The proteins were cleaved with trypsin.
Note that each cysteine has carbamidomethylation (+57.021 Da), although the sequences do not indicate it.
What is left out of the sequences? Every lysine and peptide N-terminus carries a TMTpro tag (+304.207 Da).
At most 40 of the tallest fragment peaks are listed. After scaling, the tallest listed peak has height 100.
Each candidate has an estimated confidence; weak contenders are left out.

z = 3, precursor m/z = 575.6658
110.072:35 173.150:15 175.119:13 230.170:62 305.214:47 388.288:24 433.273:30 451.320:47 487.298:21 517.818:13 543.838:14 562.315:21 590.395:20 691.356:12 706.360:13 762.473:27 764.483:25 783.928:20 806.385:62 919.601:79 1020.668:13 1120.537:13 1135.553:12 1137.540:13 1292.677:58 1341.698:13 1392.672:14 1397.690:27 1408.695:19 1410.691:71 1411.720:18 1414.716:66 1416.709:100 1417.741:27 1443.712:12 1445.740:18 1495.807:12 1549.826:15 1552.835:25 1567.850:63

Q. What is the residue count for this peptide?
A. The peptide has 9 residues.

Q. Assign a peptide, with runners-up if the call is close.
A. QEEDVNVRK
Confidence: 99%

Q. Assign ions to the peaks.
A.
m/z 919.601: y(5)
m/z 806.385: b(4)
m/z 305.214: intact tag
m/z 451.320: y(1)
m/z 433.273: b(1)
m/z 562.315: b(2)
m/z 590.395: y(2)-NH3
m/z 517.818: y(6)++
m/z 691.356: b(3)

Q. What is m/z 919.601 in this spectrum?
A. m/z 919.601 is due to y(5), that is, the last 5 residues (VNVRK), charge 1+.

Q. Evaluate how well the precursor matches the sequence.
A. The theoretical m/z is 575.6644, which gives an error of +2.4 ppm.

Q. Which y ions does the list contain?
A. y1, y5 and y6.

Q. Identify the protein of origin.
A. Nibrin (NBN, O60934), residues 583 to 591.